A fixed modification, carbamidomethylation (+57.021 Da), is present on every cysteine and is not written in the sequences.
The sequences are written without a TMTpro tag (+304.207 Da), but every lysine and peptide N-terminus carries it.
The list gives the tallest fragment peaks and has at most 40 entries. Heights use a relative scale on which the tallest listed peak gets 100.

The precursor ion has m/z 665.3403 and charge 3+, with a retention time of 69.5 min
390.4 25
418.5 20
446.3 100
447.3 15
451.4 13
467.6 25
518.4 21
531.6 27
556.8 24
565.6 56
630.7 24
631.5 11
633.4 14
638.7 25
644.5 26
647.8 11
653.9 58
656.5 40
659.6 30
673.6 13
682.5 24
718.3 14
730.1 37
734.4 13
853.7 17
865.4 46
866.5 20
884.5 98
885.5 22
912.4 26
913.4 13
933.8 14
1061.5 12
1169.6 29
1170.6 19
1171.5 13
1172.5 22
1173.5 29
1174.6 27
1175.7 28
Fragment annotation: y3 (390.4); y4 (518.4); y6 (718.3); y8++ (467.6); y10++ (565.6); b3 (734.4); b4 (865.4); b6 (1061.5); b9++ (682.5); b12++ (853.7); b9-H2O++ (673.6); b10-H2O++ (730.1); precursor-H2O+++ (659.6); b4 M+1 (866.5)
First choice: WENMPVSQSLQTNR (99%)
Modified residues: only the fixed ones | Formula: C79[13C]7H137N23[15N]2O27S | Calculated mass: 1993.0012 Da | Mass error: -1.1 ppm | Bonds covered: 8 of 13 | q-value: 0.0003 | Neutral mass: 1992.999 Da

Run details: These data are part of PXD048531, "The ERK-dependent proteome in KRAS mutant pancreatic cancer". This sample is of Homo sapiens origin. Sample details: material: cultured cells; health: pancreatic ductal adenocarcinoma (KRAS mutant); extract: total peptides (global proteome); multiplexed conditions: SCH772984 1 uM vs vehicle (DMSO), 1 h and 24 h; fraction: 8. Protease used: trypsin. Peptides were fragmented with CID and the spectra were recorded on Orbitrap Fusion Lumos. The fragment scans are low resolution (about ±0.5 m/z).